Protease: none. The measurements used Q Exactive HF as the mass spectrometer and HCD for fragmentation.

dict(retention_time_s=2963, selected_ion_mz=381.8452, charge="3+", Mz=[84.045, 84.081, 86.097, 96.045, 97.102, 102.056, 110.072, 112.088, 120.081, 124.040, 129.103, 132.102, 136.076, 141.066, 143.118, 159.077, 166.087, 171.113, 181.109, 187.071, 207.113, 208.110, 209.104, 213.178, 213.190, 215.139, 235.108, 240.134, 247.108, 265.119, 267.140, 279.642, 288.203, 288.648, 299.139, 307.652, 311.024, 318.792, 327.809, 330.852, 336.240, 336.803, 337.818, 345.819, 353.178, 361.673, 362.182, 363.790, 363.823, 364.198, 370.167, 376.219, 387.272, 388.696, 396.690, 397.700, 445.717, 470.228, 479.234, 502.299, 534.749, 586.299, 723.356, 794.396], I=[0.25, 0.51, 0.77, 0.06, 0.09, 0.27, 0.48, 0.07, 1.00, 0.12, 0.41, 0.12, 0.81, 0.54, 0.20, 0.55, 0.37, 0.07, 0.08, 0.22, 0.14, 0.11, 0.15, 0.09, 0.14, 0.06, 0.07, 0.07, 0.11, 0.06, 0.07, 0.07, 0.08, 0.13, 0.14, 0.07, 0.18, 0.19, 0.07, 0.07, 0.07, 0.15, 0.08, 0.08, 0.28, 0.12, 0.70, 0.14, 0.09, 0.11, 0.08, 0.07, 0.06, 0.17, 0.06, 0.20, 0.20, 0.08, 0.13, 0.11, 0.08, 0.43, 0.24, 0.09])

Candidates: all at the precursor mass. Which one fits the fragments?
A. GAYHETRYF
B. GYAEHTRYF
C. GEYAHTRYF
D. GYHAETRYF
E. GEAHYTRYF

Option C: GEYAHTRYF.

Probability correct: 99%
Ions assigned:
- 84.045: E-H2O immonium
- 102.056: E immonium
- 110.072: H immonium
- 112.088: R-NH3 immonium
- 120.081: F immonium
- 136.076: Y immonium
- 159.077: a2
- 166.087: y1
- 181.109: internal-AH-CO
- 187.071: b2
- 207.113: internal-YA-CO
- 209.104: internal-AH
- 235.108: internal-YA
- 353.178: y5-H2O 2+
- 362.182: y5 2+
- 388.696: y6-H2O 2+
- 397.700: y6 2+
- 470.228: y7-H2O 2+
- 479.234: y7 2+
- 534.749: y8-H2O 2+
- 586.299: y4
- 723.356: y5
- 794.396: y6